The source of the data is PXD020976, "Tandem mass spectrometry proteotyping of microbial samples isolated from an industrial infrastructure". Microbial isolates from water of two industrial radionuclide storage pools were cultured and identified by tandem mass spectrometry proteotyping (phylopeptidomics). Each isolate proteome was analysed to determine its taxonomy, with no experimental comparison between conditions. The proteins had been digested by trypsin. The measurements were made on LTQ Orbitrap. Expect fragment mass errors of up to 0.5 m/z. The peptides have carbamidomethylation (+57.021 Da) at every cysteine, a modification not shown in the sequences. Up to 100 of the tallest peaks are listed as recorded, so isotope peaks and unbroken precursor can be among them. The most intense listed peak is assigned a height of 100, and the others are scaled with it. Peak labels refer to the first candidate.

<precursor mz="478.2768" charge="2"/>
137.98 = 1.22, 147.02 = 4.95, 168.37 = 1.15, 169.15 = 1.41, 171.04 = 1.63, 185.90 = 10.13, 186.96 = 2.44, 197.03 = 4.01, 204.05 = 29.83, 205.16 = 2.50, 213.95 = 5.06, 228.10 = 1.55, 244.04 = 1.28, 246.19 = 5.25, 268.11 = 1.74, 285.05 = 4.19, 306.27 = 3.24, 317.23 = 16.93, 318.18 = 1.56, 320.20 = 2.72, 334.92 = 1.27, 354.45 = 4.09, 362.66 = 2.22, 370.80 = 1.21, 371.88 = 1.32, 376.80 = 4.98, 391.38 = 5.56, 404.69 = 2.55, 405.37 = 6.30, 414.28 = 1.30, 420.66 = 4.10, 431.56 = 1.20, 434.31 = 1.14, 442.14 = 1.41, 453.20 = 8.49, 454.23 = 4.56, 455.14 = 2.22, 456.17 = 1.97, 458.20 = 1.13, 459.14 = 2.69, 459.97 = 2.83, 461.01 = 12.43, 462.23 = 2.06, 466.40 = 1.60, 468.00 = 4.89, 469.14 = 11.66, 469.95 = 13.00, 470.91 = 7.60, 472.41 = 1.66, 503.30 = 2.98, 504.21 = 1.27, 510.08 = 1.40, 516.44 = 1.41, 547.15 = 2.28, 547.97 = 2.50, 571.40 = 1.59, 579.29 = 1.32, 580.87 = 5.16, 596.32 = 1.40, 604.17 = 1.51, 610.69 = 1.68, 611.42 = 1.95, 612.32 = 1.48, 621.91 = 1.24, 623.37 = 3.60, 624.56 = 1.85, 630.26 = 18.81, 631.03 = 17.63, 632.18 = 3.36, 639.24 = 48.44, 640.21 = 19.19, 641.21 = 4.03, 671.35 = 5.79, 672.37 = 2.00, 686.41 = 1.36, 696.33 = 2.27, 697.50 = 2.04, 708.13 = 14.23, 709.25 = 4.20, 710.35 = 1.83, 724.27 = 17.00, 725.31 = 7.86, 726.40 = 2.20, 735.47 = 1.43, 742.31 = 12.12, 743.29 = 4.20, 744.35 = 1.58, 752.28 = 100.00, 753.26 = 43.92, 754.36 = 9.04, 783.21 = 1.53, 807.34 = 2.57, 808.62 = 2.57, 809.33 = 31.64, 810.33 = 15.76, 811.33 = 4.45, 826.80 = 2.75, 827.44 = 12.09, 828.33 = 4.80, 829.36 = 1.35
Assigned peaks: 147.02 y1 +K, 204.05 y2 +G, 317.23 y3 +I, 503.30 y4 +W, 671.35 y6 +PA, 742.31 y7 +A, 213.95 b2 +GR, 285.05 b3 +A, 453.20 b5 +PA, 639.24 b6 +W, 752.28 b7 +I, 809.33 b8 +G, 197.03 b2-NH3, 469.14 precursor-H2O++, 469.95 precursor-NH3++, 504.21 y4 isotope, 640.21 b6 isotope, 672.37 y6 isotope, 743.29 y7 isotope, 753.26 b7 isotope, 810.33 b8 isotope
Assignment: GRAPAWIGK [99%]
Mods: none
Precursor error: -0.9 ppm
Backbone bonds with an ion: 6 of 8
Residues the ladder does not order: G1-R2, P4-A5